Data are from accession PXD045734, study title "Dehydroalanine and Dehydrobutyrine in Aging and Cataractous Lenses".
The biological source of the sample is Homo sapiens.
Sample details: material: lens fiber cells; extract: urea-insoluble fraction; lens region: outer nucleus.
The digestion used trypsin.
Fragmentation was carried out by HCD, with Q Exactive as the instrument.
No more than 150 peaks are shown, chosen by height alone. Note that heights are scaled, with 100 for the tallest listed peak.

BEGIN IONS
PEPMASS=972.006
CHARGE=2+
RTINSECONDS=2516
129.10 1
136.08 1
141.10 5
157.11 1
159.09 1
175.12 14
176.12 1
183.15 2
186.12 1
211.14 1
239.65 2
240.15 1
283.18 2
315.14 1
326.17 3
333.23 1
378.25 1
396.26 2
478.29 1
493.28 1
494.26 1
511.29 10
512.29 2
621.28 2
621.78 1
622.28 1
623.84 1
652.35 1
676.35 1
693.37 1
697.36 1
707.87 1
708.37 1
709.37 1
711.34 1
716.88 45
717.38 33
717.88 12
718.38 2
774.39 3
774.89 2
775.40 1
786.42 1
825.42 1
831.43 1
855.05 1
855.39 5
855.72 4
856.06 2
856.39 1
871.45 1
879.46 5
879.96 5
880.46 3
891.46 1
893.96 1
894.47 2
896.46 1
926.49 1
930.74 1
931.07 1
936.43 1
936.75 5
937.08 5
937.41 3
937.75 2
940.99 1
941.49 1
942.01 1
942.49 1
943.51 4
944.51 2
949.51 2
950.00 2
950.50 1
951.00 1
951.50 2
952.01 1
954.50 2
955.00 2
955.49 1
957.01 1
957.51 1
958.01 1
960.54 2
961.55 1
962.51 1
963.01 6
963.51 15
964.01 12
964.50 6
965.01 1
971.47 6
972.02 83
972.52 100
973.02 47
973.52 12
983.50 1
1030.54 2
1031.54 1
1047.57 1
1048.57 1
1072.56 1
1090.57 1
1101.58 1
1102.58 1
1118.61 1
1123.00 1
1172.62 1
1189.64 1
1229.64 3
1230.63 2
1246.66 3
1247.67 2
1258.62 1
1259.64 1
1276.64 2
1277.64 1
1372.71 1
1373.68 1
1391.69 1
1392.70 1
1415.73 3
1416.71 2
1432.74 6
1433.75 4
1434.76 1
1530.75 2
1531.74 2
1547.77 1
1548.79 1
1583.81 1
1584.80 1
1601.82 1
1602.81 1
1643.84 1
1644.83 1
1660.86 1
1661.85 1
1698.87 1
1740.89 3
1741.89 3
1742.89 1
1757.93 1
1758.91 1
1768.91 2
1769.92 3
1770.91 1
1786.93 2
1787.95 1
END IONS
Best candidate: [+57.0215]-KPIDWGAASPAVQSFRR, 65%; else K[+57.0215]PIDWGAASPAVQSFRR, 25%
The peaks do not settle the modification site.
Precursor neutral mass: 1941.997 Da
Fragment assignments, assuming the first: 157.11 y1-H2O, 159.09 immonium W, 175.12 y1, 176.12 y1 iso1, 183.15 internal PI-CO, 186.12 b1, 211.14 internal PI, 283.18 b2, 315.14 internal WGA, 326.17 internal PID, 378.25 b3-H2O, 396.26 b3, 478.29 y3, 493.28 b4-H2O, 494.26 b4-NH3, 511.29 b4, 512.29 b4 iso1, 623.84 y12^2, 676.35 y5-NH3, 693.37 y5, 697.36 b5, 707.87 y13-H2O^2, 716.88 y13^2, 717.38 y13^2 iso1, 717.88 y13^2 iso2, 718.38 y13^2 iso3, 774.39 y14^2, 774.89 y14^2 iso1, 775.40 y14^2 iso2, 825.42 b7, 879.46 y16^2, 879.96 y16^2 iso1, 880.46 y16^2 iso2, 896.46 b8, 943.51 y8-NH3, 944.51 y8-NH3 iso1, 960.54 y8, 961.55 y8 iso1, 963.01 precursor-H2O^2, 963.51 precursor-NH3^2, 964.01 precursor-NH3^2 iso1, 964.50 precursor-NH3^2 iso2, 965.01 precursor-NH3^2 iso3, 972.02 precursor^2, 972.52 precursor^2 iso1, 973.02 precursor^2 iso2, 973.52 precursor^2 iso3, 983.50 b9, 1030.54 y9-NH3, 1031.54 y9-NH3 iso1, 1047.57 y9, 1048.57 y9 iso1, 1101.58 y10-NH3, 1102.58 y10-NH3 iso1, 1118.61 y10, 1172.62 y11-NH3, 1189.64 y11, 1229.64 y12-NH3, 1246.66 y12, 1247.67 y12 iso1, 1415.73 y13-NH3, 1432.74 y13, 1433.75 y13 iso1, 1434.76 y13 iso2, 1530.75 y14-NH3, 1531.74 y14-NH3 iso1, 1547.77 y14, 1548.79 y14 iso1, 1643.84 y15-NH3, 1660.86 y15, 1661.85 y15 iso1, 1740.89 y16-NH3, 1741.89 y16-NH3 iso1, 1742.89 y16-NH3 iso2, 1768.91 b16, 1769.92 b16 iso1, 1770.91 b16 iso2